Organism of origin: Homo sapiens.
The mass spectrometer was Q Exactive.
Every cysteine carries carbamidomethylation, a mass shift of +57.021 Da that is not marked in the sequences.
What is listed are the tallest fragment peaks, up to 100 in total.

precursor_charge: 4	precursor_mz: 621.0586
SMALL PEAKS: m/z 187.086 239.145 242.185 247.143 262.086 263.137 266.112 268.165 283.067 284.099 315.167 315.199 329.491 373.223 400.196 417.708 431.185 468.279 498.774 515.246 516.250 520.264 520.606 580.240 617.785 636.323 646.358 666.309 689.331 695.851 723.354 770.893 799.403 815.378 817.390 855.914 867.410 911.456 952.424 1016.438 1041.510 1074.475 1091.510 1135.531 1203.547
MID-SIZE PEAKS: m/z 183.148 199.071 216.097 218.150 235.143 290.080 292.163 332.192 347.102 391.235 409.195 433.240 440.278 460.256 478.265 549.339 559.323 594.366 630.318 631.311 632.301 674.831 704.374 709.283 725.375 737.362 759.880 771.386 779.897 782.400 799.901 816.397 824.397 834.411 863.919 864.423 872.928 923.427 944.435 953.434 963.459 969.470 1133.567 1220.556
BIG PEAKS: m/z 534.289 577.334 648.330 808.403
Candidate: KYVSVCEGPLKEQEWNTTNAK
Est. probability: 0.99
Formula: C108H169N29O36S | Theoretical neutral mass: 2480.2006 Da | Bonds covered: 17 of 20 | From protein: RAB7A-interacting MON1-CCZ1 complex subunit 1 (RIMOC1, A6NDU8) | Location: 263-283 | Protein's organism: Homo sapiens
Annotation: 216.097: int(NT), 218.150: y(2), 235.143: int(YV-CO), 242.185: int(LK), 262.086: int(CE-CO), 263.137: int(YV), 268.165: int(GPL), 290.080: int(CE), 292.163: b(2), 315.167: y(3)-NH3, 332.192: y(3), 347.102: int(CEG), 373.223: b(3)-H2O, 391.235: b(3), 409.195: y(7)-NH3(2+), 417.708: y(7)(2+), 431.185: int(NTTN), 433.240: y(4), 460.256: b(4)-H2O, 468.279: int(PLKE), 478.265: b(4), 515.246: int(KEQE), 520.264: y(13)(3+), 520.606: y(13)(3+) iso1, 534.289: y(5), 549.339: a(5), 559.323: b(5)-H2O, 577.334: b(5), 630.318: y(6)-H2O, 648.330: y(6), 666.309: y(11)-NH3(2+), 674.831: y(11)(2+), 695.851: b(12)(2+), 725.375: int(PLKEQE), 737.362: b(6), 759.880: b(13)(2+), 770.893: y(13)-H2O(2+), 771.386: y(13)-NH3(2+), 779.897: y(13)(2+), 799.403: y(14)-H2O(2+), 799.901: y(14)-NH3(2+), 808.403: y(14)(2+), 816.397: y(7)-H2O, 817.390: y(7)-NH3, 824.397: b(14)(2+), 834.411: y(7), 863.919: y(15)-H2O(2+), 864.423: y(15)-NH3(2+), 872.928: y(15)(2+), 923.427: b(8), 944.435: y(16)-NH3(2+), 963.459: y(8), 1074.475: y(9)-NH3, 1091.510: y(9), 1133.567: b(10), 1220.556: y(10)